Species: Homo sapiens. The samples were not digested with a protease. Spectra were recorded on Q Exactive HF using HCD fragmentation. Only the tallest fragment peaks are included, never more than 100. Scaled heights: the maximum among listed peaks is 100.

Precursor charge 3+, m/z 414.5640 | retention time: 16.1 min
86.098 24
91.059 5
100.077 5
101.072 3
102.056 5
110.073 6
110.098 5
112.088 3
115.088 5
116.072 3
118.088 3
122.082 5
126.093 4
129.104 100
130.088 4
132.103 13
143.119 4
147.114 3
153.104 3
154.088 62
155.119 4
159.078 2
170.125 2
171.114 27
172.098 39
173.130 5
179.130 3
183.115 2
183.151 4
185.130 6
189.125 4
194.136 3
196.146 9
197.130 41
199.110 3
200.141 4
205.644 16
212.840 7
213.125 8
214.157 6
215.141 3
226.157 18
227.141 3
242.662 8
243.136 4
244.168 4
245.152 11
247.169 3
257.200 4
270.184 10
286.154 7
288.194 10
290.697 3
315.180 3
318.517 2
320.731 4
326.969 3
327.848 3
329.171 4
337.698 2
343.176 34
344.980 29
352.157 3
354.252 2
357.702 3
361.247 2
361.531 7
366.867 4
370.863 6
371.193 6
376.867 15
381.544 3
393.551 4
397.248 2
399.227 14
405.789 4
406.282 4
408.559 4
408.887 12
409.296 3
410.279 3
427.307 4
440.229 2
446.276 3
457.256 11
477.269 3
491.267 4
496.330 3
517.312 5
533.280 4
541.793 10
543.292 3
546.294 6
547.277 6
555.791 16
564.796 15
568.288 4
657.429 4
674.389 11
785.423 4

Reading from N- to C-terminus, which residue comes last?
L/I (leucine or isoleucine).

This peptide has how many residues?
Residue count: 10.

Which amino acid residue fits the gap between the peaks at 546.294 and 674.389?
Measured gap 128.095 versus residue mass 128.095: a match to lysine (K).

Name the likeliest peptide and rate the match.
REGPQKREEL (99%)

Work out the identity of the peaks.
86.098 imm. L/I, 101.072 imm. Q, 102.056 imm. E, 112.088 imm. R-NH3, 132.103 y1, 243.136 y2-H2O, 286.154 b2, 315.180 a3, 337.698 y5^2+, 343.176 b3, 408.559 prec-H2O^3+, 408.887 prec-NH3^3+, 440.229 b4, 491.267 b8^2+, 543.292 y9^2+, 546.294 y4, 547.277 b9-NH3^2+, 555.791 b9^2+, 568.288 b5, 674.389 y5, 785.423 y6-NH3

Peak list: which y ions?
y1, y4, y5 and y9.

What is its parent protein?
UDP-glucose:glycoprotein glucosyltransferase 1 (UGGT1, Q9NYU2), residues 1546 to 1555.

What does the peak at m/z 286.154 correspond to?
Assignment for m/z 286.154: b2, i.e. the first 2 residues (RE), charge 1+.

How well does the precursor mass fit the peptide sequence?
The m/z calculates to 414.5581, so the error is +14.3 ppm.